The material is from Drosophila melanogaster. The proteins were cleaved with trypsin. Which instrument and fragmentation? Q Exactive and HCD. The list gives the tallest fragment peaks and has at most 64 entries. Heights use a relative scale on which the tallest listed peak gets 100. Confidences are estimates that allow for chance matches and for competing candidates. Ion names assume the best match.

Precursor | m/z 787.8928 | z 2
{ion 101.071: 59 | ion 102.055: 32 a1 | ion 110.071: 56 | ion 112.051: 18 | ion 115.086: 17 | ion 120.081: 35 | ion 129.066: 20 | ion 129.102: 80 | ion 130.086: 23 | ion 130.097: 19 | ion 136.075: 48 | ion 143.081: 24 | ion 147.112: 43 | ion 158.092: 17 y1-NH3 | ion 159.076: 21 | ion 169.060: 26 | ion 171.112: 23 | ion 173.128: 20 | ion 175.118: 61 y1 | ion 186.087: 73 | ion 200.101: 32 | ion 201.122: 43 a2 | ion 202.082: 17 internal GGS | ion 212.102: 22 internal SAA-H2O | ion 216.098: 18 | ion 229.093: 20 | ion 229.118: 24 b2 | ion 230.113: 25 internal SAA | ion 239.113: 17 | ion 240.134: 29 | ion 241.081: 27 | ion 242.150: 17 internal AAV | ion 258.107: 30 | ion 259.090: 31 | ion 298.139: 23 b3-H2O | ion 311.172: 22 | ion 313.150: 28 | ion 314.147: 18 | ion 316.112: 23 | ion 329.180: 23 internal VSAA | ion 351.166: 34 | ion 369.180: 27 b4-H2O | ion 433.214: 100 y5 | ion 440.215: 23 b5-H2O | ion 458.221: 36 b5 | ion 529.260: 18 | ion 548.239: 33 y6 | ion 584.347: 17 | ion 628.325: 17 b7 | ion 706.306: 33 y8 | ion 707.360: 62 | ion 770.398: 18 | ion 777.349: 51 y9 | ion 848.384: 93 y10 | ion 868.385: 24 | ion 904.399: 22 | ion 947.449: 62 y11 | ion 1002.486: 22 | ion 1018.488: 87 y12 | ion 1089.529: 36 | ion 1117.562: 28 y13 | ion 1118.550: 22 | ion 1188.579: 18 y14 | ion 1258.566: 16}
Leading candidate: EVSAAVAVAASAN(+0.98)GGSGR
Chance of being right: 99%
Other possibilities: none
Modified residues: deamidation on N13
Elemental formula: C63H107N21O26
Monoisotopic mass: 1573.7696 Da
Precursor mass error: +0.9 ppm
Share of listed intensity explained: 43%
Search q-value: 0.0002
Order not fixed by the main ion series: E1-V2, S3-A4, S11-A12, G14-G17